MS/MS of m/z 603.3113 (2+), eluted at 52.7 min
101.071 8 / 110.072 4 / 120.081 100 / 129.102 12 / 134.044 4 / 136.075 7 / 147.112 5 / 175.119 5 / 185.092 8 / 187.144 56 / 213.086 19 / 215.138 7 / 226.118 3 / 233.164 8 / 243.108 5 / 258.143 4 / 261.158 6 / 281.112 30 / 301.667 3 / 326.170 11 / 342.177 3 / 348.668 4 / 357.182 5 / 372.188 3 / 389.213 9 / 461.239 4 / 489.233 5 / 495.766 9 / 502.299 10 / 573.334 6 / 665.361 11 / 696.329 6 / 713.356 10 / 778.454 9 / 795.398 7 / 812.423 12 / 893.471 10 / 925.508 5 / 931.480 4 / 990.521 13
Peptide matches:
1. DKLNNQVLFD	likely, 80%
Measured neutral mass: 1204.608 Da
Marked peaks: 101.071 is imm Q | 120.081 is imm F | 134.044 is y1 | 226.118 is b2-H2O | 233.164 is LF-CO internal | 243.108 is NQ internal | 261.158 is LF internal | 281.112 is y2 | 342.177 is LNN internal | 348.668 is b6-NH3^2+ | 357.182 is b6^2+ | 696.329 is b6-NH3 | 713.356 is b6 | 795.398 is b7-NH3 | 812.423 is b7 | 925.508 is b8

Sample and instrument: The material is from Drosophila melanogaster. The proteins underwent trypsin digestion. The instrument was Q Exactive, and the fragmentation method was HCD.